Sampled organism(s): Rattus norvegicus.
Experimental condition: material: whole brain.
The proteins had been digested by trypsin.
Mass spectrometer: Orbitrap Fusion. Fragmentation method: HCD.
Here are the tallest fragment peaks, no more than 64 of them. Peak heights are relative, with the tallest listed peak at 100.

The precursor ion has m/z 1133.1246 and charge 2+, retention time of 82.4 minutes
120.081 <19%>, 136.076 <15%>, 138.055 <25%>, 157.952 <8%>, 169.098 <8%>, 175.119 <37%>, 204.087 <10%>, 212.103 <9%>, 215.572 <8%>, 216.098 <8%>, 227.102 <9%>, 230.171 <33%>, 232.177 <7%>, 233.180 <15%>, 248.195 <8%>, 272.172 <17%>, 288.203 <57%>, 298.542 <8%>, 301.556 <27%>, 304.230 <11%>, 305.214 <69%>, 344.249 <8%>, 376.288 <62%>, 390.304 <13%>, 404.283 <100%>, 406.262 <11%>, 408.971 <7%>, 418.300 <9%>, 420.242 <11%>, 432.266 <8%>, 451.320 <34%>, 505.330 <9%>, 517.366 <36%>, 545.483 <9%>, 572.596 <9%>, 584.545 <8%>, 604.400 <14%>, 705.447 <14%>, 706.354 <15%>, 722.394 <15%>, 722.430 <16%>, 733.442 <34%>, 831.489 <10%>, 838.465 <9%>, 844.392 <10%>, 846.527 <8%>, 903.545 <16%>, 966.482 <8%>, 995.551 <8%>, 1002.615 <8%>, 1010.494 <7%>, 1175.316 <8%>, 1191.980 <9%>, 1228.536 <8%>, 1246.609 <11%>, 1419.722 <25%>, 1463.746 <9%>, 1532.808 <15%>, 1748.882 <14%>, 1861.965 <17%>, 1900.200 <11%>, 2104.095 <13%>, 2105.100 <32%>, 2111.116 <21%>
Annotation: 175.12 y1 +R, 288.20 y2 +I, 706.35 y6, 1419.72 y13, 1532.81 y14 +L, 1748.88 y16 +SE, 1861.97 y17 +L, 404.28 b1 +[+304.2071]-V, 517.37 b2 +L, 604.40 b3 +S, 733.44 b4 +E, 846.53 b5 +L, 903.55 b6 +G, 1002.62 b7 +V, 1246.61 y11-NH3, 376.29 a1, 705.45 a4, 216.10 int(NT), 305.21 tag ion
ID: [+304.2071]-VLSELGVNTQTLSAMEIR (0.99)
Modified residues: a TMTpro tag on the N-terminus
Molecular formula: C91[13C]7H170N24[15N]2O32S
Calculated mass: 2264.2371 Da
Precursor mass error: -1.1 ppm
Cleavages seen: 10 of 17
Precursor neutral mass: 2264.235 Da
Residues whose order the peaks leave open: N8-L12, S13-E16